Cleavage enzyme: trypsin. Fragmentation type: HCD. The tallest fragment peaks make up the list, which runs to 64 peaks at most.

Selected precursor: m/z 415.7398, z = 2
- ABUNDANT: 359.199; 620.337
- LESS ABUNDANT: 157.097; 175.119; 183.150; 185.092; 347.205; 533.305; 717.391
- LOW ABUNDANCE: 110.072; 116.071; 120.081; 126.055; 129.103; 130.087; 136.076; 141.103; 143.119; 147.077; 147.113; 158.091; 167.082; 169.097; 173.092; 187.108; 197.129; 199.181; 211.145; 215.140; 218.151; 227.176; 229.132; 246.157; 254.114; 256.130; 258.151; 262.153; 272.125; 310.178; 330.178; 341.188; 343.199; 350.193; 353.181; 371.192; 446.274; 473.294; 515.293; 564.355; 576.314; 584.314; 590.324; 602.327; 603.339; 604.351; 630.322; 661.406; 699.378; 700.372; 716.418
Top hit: LPSSVTAR
Assignment confidence: secure
Modified residues: none; Monoisotopic mass: 829.4658 Da; Error: -0.9 ppm; Bonds covered: 7 of 7; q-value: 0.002; Specificity: one end was not made by the enzyme; Order not shown by the fragments: none
Annotation: y1 at 175.119; y2 at 246.157; y3 at 347.205; y4 at 446.274; y5 at 533.305; y6 at 620.337; y7 at 717.391; y7++ at 359.199; b2 at 211.145; y1-NH3 at 158.091; y2-NH3 at 229.132; y3-NH3 at 330.178; y5-H2O at 515.293; y5-H2O++ at 258.151; y6-H2O at 602.327; y7-H2O at 699.378; y7-H2O++ at 350.193; a2 at 183.150; internal-PS-CO at 157.097; internal-PS-H2O at 167.082; internal-SV-H2O at 169.097; internal-TA at 173.092; internal-PS at 185.092; internal-SV at 187.108; internal-PSS-H2O at 254.114; internal-PSS at 272.125; internal-PSSV at 371.192